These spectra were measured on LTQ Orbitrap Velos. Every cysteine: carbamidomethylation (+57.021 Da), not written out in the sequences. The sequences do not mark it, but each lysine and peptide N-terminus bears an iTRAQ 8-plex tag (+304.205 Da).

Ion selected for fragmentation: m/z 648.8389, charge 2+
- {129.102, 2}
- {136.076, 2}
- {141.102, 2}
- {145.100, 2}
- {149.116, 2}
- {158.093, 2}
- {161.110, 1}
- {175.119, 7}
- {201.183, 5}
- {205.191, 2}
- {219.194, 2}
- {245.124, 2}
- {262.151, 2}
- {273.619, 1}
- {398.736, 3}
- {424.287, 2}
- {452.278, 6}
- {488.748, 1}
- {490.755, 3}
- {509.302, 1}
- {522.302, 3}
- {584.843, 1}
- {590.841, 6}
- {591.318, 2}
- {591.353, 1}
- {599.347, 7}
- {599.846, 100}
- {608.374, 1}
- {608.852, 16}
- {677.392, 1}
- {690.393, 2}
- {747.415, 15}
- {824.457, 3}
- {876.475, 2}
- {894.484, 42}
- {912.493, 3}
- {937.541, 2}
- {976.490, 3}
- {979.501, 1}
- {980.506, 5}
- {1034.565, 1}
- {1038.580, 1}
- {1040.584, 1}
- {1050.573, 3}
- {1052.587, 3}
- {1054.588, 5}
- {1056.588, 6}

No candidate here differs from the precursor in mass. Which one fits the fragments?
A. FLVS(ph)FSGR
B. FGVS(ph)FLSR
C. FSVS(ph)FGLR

B fits best. Count of matched b and y ions: 2 for A, 6 for B and 2 for C.

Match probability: 0.99
Assigned peaks:
158.093: y1-NH3+
175.119: y1+
245.124: y2-NH3+
262.151: y2+
424.287: a1+
452.278: b1+
509.302: b2+
522.302: y4+
591.318: y5-H3PO4+
599.846: parent-H3PO4++
608.374: b3+
677.392: b4-H3PO4+
690.393: y6-H3PO4+
747.415: y7-H3PO4+
824.457: b5-H3PO4+
937.541: b6-H3PO4+